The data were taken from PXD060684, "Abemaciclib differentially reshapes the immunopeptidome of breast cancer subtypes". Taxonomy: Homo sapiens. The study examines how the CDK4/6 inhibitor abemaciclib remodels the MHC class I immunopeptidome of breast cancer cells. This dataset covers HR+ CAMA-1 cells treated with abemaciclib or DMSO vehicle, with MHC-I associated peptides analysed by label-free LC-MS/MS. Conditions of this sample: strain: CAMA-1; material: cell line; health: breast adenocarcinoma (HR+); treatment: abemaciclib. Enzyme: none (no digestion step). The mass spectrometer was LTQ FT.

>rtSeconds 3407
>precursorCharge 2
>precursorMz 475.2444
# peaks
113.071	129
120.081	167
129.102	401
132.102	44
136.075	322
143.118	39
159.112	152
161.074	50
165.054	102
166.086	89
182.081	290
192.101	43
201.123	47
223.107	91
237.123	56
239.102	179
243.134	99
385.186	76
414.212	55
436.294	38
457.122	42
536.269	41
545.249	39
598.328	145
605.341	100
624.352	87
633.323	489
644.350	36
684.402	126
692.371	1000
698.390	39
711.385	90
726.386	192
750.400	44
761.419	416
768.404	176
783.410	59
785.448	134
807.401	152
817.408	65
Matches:
1. GMKPPLSGY (prob. 0.99)
Modified residues: none
Formula: C43H68N10O12S
Calculated monoisotopic mass: 948.4739 Da
Mass error: +0.4 ppm
Share of listed intensity explained: 38%
Bonds covered: 6 of 8
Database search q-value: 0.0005
Organism: Homo sapiens
Precursor neutral mass: 948.474 Da
Assignments: 633.323 [y6], 761.419 [y7], 136.075 [imm Y], 182.081 [y1], 239.102 [y2], 768.404 [b8], 711.385 [b7], 624.352 [b6], 414.212 [b4], 161.074 [a2], 750.400 [b8-H2O], 536.269 [y5], 436.294 [internal-KPPL]